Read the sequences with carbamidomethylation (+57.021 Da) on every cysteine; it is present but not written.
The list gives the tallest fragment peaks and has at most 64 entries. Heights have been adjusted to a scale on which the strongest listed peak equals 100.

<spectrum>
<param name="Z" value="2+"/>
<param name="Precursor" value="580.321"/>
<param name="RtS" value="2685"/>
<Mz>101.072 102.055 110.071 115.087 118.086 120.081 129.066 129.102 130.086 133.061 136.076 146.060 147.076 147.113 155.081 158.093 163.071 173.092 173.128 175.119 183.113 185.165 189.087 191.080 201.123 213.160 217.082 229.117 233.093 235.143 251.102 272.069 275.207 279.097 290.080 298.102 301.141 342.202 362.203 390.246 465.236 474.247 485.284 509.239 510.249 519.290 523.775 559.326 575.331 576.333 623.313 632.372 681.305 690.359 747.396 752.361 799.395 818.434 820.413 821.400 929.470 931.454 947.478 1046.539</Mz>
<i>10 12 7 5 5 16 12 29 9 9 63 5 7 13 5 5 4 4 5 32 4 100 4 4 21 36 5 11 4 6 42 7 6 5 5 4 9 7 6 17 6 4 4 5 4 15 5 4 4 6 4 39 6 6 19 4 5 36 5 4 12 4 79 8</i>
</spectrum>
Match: LVEADIESKR
Confidence in the match: 99%
Mods: none | Calculated monoisotopic mass: 1158.6245 Da | Bond coverage: 8 of 9 | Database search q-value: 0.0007 | Residues whose order the peaks leave open: S8-K9
Peak labels:
- 175.119: y1 +R
- 390.246: y3 +SK
- 519.290: y4 +E
- 632.372: y5 +I
- 747.396: y6 +D
- 818.434: y7 +A
- 947.478: y8 +E
- 474.247: y8++
- 1046.539: y9 +V
- 523.775: y9++
- 213.160: b2 +LV
- 342.202: b3 +E
- 158.093: y1-NH3
- 929.470: y8-H2O
- 465.236: y8-H2O++
- 510.249: b5-H2O
- 185.165: a2
- 189.087: internal ES-CO
- 201.123: internal VE-CO
- 217.082: internal ES
- 229.117: internal VE
- 102.055: Imm-E

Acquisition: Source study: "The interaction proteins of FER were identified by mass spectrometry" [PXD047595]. organism=Arabidopsis thaliana. Proteolytic enzyme: trypsin. Acquired on Q Exactive Plus with HCD.